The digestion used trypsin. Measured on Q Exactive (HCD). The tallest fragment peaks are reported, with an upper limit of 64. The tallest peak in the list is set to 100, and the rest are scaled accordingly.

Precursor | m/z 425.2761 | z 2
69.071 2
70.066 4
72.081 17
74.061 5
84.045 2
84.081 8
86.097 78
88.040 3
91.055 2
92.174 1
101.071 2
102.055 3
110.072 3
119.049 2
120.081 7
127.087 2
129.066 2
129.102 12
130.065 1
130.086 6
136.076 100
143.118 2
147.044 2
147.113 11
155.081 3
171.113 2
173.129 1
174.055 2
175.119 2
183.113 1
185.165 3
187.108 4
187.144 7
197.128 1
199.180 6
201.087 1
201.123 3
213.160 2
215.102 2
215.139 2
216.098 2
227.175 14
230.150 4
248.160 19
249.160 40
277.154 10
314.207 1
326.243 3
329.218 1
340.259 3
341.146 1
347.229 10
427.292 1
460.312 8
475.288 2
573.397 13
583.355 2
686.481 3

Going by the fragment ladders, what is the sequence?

Precursor neutral mass is 848.538 Da (m/z 425.2761, charge state 2+).

y ladder, starting at 19.018 for water plus a proton, read from the C-terminus:
y1 147.113: +128.095 = K
y2 248.160: +101.047 = T
y3 347.229: +99.069 = V
y4 460.312: +113.083 = L/I
y5 573.397: +113.085 = L/I
y6 686.481: +113.084 = L/I
Delta mass, final y ion to intact peptide (MH+): 163.06 = Y

Assigned peptide YLILVTK, theoretical mass 848.537 Da. The steps do not tell L from I, so the letters chosen there are not shown by the ladders.

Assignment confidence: almost certain
Peak identities:
- imm(V), 72.081
- imm(T), 74.061
- imm(K-NH3), 84.081
- imm(L/I), 86.097
- y1-H2O, 129.102
- y1-NH3, 130.086
- imm(Y), 136.076
- y1, 147.113
- internal-VT-CO, 173.129
- internal-VT-H2O, 183.113
- internal-LV-CO, 185.165
- internal-LI-CO, 199.180
- internal-VT, 201.123
- internal-LV, 213.160
- internal-LI, 227.175
- y2-H2O, 230.150
- y2, 248.160
- a2, 249.160
- b2, 277.154
- internal-LVT, 314.207
- internal-ILV, 326.243
- y3-H2O, 329.218
- internal-LIL, 340.259
- y3, 347.229
- internal-ILVT, 427.292
- y4, 460.312
- y5, 573.397
- y6, 686.481